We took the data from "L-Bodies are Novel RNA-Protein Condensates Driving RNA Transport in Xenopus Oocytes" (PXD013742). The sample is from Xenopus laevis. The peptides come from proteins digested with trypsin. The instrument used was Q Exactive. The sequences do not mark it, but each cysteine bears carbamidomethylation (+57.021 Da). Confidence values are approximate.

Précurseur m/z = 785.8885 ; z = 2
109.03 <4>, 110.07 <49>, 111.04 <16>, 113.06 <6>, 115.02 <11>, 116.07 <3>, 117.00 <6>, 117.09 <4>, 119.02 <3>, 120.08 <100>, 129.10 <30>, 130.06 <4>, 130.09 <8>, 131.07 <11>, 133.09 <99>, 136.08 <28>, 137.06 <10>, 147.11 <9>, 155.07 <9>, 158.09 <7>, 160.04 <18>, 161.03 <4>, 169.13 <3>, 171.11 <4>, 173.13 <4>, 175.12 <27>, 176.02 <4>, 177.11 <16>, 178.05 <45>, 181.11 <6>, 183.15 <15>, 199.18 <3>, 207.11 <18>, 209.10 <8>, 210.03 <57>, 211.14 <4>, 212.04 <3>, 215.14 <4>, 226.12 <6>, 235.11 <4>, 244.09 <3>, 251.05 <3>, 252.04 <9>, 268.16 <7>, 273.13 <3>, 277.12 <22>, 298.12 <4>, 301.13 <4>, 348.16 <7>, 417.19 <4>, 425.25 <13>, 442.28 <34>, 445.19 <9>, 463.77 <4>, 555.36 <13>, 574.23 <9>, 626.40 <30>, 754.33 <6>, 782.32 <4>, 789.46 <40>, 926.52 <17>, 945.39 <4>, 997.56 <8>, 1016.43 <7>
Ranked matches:
1. [Gln->pyro-Glu]-QWFEAHYALPLGR [high, 90%]
Modified residues: cyclisation to pyroglutamate on the N-terminus
Precursor mass error: -6.6 ppm
Intensity explained: 55%
Cleavages seen: 9 of 12
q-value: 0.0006
Neutral mass: 1569.762 Da
Annotated peaks:
mz,ion
120.08,imm. F
110.07,imm. H
789.46,y7+
442.28,y4+
626.40,y6+
136.08,imm. Y
175.12,y1+
277.12,int FE
207.11,int YA-CO
926.52,y8+
183.15,int LP-CO
555.36,y5+
425.25,y4-NH3+
574.23,b4+
445.19,b3+
209.10,int AH
997.56,y9+
348.16,int FEA
158.09,y1-NH3+
268.16,int PLG
1016.43,b8+
754.33,a6+
181.11,int AH-CO
211.14,int LP
301.13,int HY
235.11,int YA
463.77,y8++
298.12,b2+
171.11,int LG
782.32,b6+
945.39,b7+
417.19,a3+
273.13,int HY-CO